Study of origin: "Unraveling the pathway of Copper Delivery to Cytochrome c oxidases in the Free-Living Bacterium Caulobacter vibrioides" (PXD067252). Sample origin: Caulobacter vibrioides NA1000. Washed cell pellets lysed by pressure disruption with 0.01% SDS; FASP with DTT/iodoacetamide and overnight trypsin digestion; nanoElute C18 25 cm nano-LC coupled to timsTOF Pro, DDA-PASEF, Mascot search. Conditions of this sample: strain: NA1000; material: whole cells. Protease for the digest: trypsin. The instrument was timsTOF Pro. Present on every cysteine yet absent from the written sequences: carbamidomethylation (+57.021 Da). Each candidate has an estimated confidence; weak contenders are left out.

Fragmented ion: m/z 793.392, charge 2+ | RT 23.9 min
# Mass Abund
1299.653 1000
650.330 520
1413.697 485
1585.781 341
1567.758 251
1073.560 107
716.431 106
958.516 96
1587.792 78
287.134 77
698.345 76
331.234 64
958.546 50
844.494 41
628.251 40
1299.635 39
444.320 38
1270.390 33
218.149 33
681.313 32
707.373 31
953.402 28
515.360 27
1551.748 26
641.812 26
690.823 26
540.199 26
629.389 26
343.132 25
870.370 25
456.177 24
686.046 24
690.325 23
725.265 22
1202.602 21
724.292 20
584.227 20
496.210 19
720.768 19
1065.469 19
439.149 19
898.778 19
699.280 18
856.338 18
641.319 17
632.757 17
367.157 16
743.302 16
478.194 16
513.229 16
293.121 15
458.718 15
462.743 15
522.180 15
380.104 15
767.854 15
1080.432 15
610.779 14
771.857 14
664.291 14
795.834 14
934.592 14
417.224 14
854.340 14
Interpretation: TANPEDNQSNAILAK
Probability correct: 99%
Elemental formula: C65H108N20O26
Calculated monoisotopic mass: 1584.7744 Da
Intensity explained: 74%
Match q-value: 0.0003
Protein match: TonB-dependent outer membrane channel HutA (hutA, A0A0H3CA06)
Location: 245-259
Species: Caulobacter vibrioides
Neutral mass: 1584.769 Da
Fragment ions: 1299.653 y12, 650.330 y12(2+), 1413.697 y13, 1585.781 precursor, 1073.560 y10, 716.431 y7, 287.134 b3, 698.345 y13-H2O(2+), 331.234 y3, 958.546 y9, 844.494 y8, 628.251 b6, 444.320 y4, 218.149 y2, 515.360 y5, 641.812 y12-NH3(2+), 629.389 y6, 870.370 b8, 725.265 b7-NH3, 1202.602 y11, 724.292 b7-H2O, 584.227 internal PEDNQ, 496.210 b5-NH3, 641.319 y12-H2O(2+), 367.157 b4-NH3, 513.229 b5